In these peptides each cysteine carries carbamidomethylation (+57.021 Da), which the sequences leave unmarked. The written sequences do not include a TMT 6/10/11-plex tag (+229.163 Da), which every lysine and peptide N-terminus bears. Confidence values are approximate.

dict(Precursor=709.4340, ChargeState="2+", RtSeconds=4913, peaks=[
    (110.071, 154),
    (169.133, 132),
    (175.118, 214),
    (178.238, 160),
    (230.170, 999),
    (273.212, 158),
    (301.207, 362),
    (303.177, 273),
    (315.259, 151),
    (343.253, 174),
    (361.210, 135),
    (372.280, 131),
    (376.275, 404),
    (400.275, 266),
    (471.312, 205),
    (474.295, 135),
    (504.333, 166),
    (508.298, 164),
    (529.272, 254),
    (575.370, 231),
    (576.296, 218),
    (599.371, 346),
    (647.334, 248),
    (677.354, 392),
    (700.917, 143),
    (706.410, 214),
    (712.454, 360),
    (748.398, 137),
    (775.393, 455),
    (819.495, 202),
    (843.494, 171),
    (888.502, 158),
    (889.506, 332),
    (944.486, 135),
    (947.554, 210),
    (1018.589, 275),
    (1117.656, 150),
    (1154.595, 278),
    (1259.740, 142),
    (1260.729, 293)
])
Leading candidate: AVAQLMAQK (secure)
Modified residues: only the fixed ones; Elemental formula: C57[13C]8H114N14[15N]2O16S; Calculated monoisotopic mass: 1416.8529 Da; Precursor error: +0.4 ppm; Intensity explained: 51%; Bond coverage: 8 of 8; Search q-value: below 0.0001; Order taken from the database: none
Peak annotations:
- 230.170: intact tag
- 376.275: y1
- 301.207: b1
- 712.454: b5
- 599.371: b4
- 1018.589: y7
- 400.275: b2
- 575.370: y3
- 706.410: y4
- 947.554: y6
- 471.312: b3
- 819.495: y5
- 843.494: b6
- 504.333: y2
- 273.212: a1
- 1117.656: y8
- 700.917: precursor-NH3^2+
- 372.280: a2

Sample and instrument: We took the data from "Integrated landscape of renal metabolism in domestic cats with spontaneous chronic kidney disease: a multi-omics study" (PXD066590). The sample analysed here came from Felis catus. Sample details: material: kidney cortex. Cleavage enzyme: trypsin. Spectra were acquired on Orbitrap Fusion Lumos.